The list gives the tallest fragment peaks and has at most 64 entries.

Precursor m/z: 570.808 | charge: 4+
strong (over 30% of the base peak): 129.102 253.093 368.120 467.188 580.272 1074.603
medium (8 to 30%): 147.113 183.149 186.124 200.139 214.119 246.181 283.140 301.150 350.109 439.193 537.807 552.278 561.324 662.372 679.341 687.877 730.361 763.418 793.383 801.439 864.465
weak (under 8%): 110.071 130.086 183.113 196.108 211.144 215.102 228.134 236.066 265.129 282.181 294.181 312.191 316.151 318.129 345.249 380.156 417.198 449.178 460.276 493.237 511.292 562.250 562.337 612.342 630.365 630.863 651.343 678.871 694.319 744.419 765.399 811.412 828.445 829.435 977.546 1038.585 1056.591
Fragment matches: 147.113 (y1 +K), 246.181 (y2 +V), 345.249 (y3 +V), 460.276 (y4 +D), 561.324 (y5 +T), 662.372 (y6 +T), 763.418 (y7 +T), 864.465 (y8 +T), 977.546 (y9 +I), 1074.603 (y10 +P), 537.807 (y10++), 630.365 (y12++ +GK), 687.877 (y13++ +N[Deamidated]), 744.419 (y14++ +I), 801.439 (y15++ +N), 253.093 (b2 +DH), 368.120 (b3 +D), 467.188 (b4 +V), 580.272 (b5 +I), 679.341 (b6 +V), 793.383 (b7 +N), 129.102 (y1-H2O), 130.086 (y1-NH3), 1056.591 (y10-H2O), 678.871 (y13-H2O++), 350.109 (b3-H2O), 449.178 (b4-H2O), 439.193 (a4), 552.278 (a5), 651.343 (a6), 183.149 (internal-PI-CO), 186.124 (internal-GK), 200.139 (internal-NI-CO), 211.144 (internal-PI), 214.119 (internal-VN), 215.102 (internal-DV), 228.134 (internal-NI), 294.181 (internal-PIT-H2O), 301.150 (internal-N[Deamidated]GK), 312.191 (internal-PIT), 316.151 (internal-TDV), 318.129 (internal-TTD), 417.198 (internal-TTDV), 110.071 (H immonium), 630.863 (y12++ iso1)
Proposed peptides: {"DHDVIVNIN[Deamidated]GKPITTTTDVVK": "confident"}
PTMs: deamidation on N9
Chemical formula: C99H166N26O35
Monoisotopic mass: 2279.2009 Da
Bond coverage: 18 of 20
Protein match: Serine protease HTRA4 (HTRA4, P83105)
Residues: 428-448
Organism: Homo sapiens
Observed mass: 2279.203 Da
Order not shown by the fragments: D1-H2, G10-K11

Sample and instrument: Sample organism: Homo sapiens. The peptides result from digestion with trypsin. Fragmentation mode: HCD.